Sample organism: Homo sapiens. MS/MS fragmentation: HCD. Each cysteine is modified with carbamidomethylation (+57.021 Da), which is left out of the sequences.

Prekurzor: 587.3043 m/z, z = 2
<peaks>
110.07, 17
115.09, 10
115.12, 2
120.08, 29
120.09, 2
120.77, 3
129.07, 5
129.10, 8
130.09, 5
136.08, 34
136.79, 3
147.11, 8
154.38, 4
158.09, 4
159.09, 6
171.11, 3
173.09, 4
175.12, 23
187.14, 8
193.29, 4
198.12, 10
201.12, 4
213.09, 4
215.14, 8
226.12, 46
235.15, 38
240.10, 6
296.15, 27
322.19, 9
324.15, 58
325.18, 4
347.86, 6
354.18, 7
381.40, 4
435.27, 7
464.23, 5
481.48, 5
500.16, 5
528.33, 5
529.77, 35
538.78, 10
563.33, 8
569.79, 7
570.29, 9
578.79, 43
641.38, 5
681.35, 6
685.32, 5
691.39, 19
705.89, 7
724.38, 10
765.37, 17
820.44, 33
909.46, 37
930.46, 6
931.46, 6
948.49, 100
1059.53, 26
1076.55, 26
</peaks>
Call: PQQEQQLFR
Chance of being right: 99%
PTMs: none | Taxon: Homo sapiens | Neutral mass: 1172.594 Da
Peak assignments:
mz,ion
120.08,imm(F)
158.09,y1-NH3
175.12,y1
198.12,a2
226.12,b2
322.19,y2
354.18,b3
435.27,y3
529.77,y8-H2O++
538.78,y8++
563.33,y4
578.79,parent-NH3++
691.39,y5
820.44,y6
931.46,y7-NH3
948.49,y7
1076.55,y8